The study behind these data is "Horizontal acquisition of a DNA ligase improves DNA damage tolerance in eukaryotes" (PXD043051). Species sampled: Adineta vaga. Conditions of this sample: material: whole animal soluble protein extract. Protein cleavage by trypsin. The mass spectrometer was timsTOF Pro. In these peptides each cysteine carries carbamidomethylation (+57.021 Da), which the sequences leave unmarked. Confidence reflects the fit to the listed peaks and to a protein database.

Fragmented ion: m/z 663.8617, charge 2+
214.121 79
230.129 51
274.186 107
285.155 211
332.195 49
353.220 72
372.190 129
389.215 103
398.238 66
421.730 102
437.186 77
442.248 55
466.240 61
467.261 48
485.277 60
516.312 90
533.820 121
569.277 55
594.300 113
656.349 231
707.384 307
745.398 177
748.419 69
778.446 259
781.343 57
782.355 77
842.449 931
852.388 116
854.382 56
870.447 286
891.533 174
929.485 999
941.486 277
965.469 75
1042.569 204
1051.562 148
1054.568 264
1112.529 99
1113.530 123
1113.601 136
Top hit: VNAISPGWIDVR
Confidence: confident
Modifications: none | Mass error: -0.3 ppm | Share of listed intensity explained: 50% | From protein: 3-ketoacyl-[acyl-carrier-protein] reductase beta subunit (EDS130_LOCUS23322, A0A814JK65) | Position in protein: 195-206 | Measured neutral mass: 1325.709 Da
Interpreted peaks:
- 929.485: y8
- 842.449: y7
- 285.155: b3
- 1042.569: y9
- 745.398: y6
- 1113.601: y10
- 372.190: y3-NH3
- 274.186: y2
- 389.215: y3
- 421.730: y7++
- 214.121: b2
- 398.238: b4
- 485.277: b5
- 467.261: b5-H2O
Probably co-isolated: LYCIYVAIGQK, charge 2, m/z 664.36; its peaks: y3 332.195, b3 437.186, y5 516.312, y7 778.446, y8 891.533, y9 1051.562